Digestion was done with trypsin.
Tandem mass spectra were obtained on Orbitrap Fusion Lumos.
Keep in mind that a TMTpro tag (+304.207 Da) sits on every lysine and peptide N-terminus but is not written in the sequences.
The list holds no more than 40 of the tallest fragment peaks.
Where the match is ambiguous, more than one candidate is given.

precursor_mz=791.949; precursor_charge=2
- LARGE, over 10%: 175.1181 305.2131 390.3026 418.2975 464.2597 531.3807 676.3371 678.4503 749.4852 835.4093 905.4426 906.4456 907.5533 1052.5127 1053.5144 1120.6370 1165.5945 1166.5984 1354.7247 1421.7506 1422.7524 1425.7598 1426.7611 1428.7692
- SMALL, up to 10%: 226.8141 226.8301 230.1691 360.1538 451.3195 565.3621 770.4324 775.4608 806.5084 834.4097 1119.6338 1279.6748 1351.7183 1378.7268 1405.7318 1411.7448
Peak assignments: y1 +R at 175.12, y4 +FAA at 464.26, y6 +PD at 676.34, y8 +GT at 834.41, y9 +A at 905.44, y10 +F at 1052.51, y11 +I at 1165.59, b1 +I at 418.30, b2 +I at 531.38, b3 +F at 678.45, b4 +A at 749.49, b5 +G at 806.51, b6 +T at 907.55, b8 +PD at 1119.63, a1 at 390.30, int. PDF at 360.15, cleaved tag at 305.21, y9 13C at 906.45
Peptide matches:
- IIFAGTPDFAAR (confidence 0.99)
Mods: only the fixed ones; Molecular formula: C68[13C]7H116N16[15N]2O19; Calculated monoisotopic mass: 1581.8840 Da; Cleavages seen: 8 of 11; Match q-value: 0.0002; Measured neutral mass: 1581.883 Da